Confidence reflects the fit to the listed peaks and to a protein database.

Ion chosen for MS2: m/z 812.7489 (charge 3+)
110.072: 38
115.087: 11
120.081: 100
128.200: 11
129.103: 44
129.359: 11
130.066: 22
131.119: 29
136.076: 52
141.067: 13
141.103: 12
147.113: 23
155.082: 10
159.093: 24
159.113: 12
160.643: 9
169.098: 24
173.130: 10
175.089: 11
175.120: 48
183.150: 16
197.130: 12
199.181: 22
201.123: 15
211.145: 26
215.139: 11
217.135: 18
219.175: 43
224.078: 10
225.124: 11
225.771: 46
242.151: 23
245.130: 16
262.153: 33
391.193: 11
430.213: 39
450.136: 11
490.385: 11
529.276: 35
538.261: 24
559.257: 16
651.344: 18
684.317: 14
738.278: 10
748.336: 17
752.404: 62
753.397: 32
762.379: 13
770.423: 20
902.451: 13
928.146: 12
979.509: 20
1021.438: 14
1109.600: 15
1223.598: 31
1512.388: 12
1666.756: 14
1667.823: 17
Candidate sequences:
1. IQPFGQVPAFQDENITLFESR (very likely)
PTMs: none | Elemental formula: C111H166N28O34 | Monoisotopic mass: 2435.2121 Da | Mass error: +5.2 ppm | Observed mass: 2435.225 Da | Stretches of unproven order: I1-Q2, P3-V7, P8-Q11, D12-E13, N14-I15
Fragment annotation: 120.081: imm. F, 752.404: y6, 175.120: y1, 430.213: int. QPFG, 529.276: int. PFGQV, 262.153: y2, 753.397: b7-NH3, 1223.598: y10, 538.261: y4, 242.151: b2, 979.509: y8, 770.423: b7, 651.344: y5, 1667.823: b15-NH3, 559.257: int. PAFQD, 225.124: b2-NH3, 391.193: y3

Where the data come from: For digestion, trypsin was used. Spectra were acquired by HCD fragmentation.